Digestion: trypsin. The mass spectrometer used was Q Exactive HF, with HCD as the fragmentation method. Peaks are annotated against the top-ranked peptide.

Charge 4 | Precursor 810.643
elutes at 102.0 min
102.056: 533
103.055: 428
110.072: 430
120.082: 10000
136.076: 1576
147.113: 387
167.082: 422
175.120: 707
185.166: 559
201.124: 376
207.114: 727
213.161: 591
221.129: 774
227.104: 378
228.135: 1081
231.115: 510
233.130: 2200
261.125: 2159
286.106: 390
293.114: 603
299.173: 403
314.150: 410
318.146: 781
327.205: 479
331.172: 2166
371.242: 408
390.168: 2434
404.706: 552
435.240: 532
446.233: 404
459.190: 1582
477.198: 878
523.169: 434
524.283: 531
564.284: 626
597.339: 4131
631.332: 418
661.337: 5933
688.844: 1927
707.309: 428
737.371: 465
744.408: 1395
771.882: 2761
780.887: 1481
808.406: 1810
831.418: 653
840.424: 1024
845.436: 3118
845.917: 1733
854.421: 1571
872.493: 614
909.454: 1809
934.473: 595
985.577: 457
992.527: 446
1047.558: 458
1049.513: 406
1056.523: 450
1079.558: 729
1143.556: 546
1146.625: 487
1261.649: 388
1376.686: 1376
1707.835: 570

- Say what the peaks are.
  102.06 [imm(E)], 110.07 [imm(H)], 120.08 [imm(F)], 136.08 [imm(Y)], 175.12 [y1], 185.17 [int(LV-28)], 213.16 [int(LV)], 227.10 [int(PE)], 228.14 [b2], 233.13 [int(PY-28)], 261.13 [int(PY)], 293.11 [int(YE)], 299.17 [y5-64(2+)], 327.21 [b3], 331.17 [y5(2+)], 371.24 [y3-64], 390.17 [int(PYE)], 404.71 [y6(2+)], 435.24 [y3], 477.20 [int(PYES)], 524.28 [b8(2+)], 564.28 [y4], 597.34 [y5-64], 631.33 [b10(2+)], 661.34 [y5], 688.84 [b11(2+)], 737.37 [b12(2+)], 744.41 [y6-64], 771.88 [b13-18(2+)], 780.89 [b13(2+)], 808.41 [y6], 854.42 [b14(2+)], 909.45 [y7], 934.47 [b7], 992.53 [y8-64], 1047.56 [b8], 1056.52 [y8], 1079.56 [y9-64], 1143.56 [y9], 1146.63 [b9], 1261.65 [b10], 1376.69 [b11], 1707.84 [b14]

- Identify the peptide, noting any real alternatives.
  LNVFHWHLVDDPSFPYESFTFPELM(+15.99)R
Posterior probability: 99%